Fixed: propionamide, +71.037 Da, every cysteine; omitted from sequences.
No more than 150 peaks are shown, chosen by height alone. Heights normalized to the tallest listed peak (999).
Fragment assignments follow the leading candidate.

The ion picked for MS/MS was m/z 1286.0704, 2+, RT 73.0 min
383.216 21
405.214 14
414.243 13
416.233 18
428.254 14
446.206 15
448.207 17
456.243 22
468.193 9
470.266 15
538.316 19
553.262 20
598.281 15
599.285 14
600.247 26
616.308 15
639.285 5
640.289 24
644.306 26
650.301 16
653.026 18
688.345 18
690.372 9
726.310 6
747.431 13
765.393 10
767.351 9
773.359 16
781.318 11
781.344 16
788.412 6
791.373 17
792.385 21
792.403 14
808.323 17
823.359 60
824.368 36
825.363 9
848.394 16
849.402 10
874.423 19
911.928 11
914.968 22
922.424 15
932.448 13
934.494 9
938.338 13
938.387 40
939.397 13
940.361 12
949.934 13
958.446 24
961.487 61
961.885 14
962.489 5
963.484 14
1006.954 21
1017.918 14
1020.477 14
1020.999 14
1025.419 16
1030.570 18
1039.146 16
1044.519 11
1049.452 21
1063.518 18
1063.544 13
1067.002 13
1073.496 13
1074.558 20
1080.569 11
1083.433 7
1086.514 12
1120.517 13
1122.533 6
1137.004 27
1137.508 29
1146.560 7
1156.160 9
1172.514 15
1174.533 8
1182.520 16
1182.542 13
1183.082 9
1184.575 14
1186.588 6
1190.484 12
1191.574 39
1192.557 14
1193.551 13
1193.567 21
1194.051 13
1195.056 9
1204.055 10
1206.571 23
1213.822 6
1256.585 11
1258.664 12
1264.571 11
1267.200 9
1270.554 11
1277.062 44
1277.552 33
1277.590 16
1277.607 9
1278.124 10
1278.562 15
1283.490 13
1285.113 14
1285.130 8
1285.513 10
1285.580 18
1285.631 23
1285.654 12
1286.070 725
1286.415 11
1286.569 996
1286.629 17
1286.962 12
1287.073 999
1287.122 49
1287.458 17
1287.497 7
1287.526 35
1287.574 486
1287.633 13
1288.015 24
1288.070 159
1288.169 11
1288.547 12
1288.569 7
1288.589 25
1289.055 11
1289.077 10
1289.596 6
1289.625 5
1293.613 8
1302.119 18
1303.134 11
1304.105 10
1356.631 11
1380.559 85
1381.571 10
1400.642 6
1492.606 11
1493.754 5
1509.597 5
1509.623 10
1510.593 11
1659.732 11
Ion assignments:
y_3: 405.214
b_5: 470.266
a_6: 616.308
y_5: 639.285
b_6: 644.306
y_6: 726.310
b_7-H2O: 773.359
b_7: 791.373
y_7: 823.359
y_7 isotope: 824.368
b_8: 848.394
b_8 isotope: 849.402
y_8: 938.387
y_8 isotope: 939.397
b_9: 961.487
b_9 isotope: 962.489
y_9: 1025.419
b_10-H2O: 1044.519
b_11: 1191.574
p-H2O 2+: 1277.062
p-H2O 2+ isotope: 1277.552
p 2+: 1286.070
p 2+ isotope: 1286.569
p 2+ 2nd isotope: 1287.073
y_13: 1380.559
y_13 isotope: 1381.571
y_14-NH3: 1492.606
y_14: 1509.623
Putative peptide: GELLGCFGLTEPNSGSDPSSM(ox)ETR (prob. 0.90)
Modifications: oxidation on M21 | Molecular formula: C105H167N29O42S2 | Theoretical neutral mass: 2570.1265 Da | Precursor error: -0.1 ppm | Matched intensity: 59% | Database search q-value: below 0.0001 | Species: Homo sapiens | Observed mass: 2570.126 Da

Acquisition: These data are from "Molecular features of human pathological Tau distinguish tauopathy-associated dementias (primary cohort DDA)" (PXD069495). Organism of origin: Homo sapiens. Sample conditions: material: cerebral cortex; clinical group: Alzheimer disease; extract: sarkosyl-insoluble fraction. The enzyme used for digestion was trypsin. Instrument = timsTOF Pro.